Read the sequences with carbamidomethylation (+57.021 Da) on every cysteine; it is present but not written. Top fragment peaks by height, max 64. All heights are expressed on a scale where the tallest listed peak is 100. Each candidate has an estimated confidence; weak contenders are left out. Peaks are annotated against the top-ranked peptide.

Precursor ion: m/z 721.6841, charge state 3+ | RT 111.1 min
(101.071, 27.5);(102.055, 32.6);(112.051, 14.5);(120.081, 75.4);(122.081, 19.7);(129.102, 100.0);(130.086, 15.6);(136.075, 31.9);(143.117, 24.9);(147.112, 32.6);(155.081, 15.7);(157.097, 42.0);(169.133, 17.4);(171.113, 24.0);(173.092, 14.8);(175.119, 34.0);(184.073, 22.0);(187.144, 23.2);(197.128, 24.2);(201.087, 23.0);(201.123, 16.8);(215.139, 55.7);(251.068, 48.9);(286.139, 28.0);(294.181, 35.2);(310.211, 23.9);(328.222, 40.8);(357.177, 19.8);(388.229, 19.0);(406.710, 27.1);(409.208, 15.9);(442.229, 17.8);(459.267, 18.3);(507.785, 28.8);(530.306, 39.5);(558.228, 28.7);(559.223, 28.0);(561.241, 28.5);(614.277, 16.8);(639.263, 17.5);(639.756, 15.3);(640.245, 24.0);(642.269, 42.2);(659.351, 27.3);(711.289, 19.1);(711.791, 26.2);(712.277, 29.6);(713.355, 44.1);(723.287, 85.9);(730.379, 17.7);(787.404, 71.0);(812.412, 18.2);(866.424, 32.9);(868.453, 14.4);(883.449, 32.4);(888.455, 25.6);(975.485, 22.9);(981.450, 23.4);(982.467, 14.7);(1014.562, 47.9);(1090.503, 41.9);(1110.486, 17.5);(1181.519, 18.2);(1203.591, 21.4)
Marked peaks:
147.112: y1 +K
294.181: y2 +F
409.208: y3 +D
866.424: y8
981.450: y9 +D
1110.486: y10 +E
1181.519: y11 +A
614.277: b6
357.177: b7(2+) +V
812.412: b8 +V
406.710: b8(2+)
883.449: b9 +A
442.229: b9(2+)
129.102: y1-H2O
130.086: y1-NH3
102.055: immonium E
120.081: immonium F
Peptide call: (+42.01)-AGKDEAVVAVAEDGGTELDFK (high, 99%)
Elemental formula: C93H147N23O36
Calculated mass: 2162.0379 Da
Mass error: -3.4 ppm
Intensity explained: 28%
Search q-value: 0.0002
Protein match: Plasma membrane ATPase (D9Q98_007739, A0A9D4THE2)
Position in protein: 2-22
Observed mass: 2162.030 Da
Residues whose order the peaks leave open: A1-A6, G14-L18

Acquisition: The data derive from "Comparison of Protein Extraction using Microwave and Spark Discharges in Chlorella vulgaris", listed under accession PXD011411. The sample was taken from Chlorella vulgaris. Sample conditions: material: whole cells; treatment: spark discharge; extract: pellet; time: directly processed. Digest: trypsin. Tandem mass spectra were obtained on Q Exactive by means of HCD fragmentation.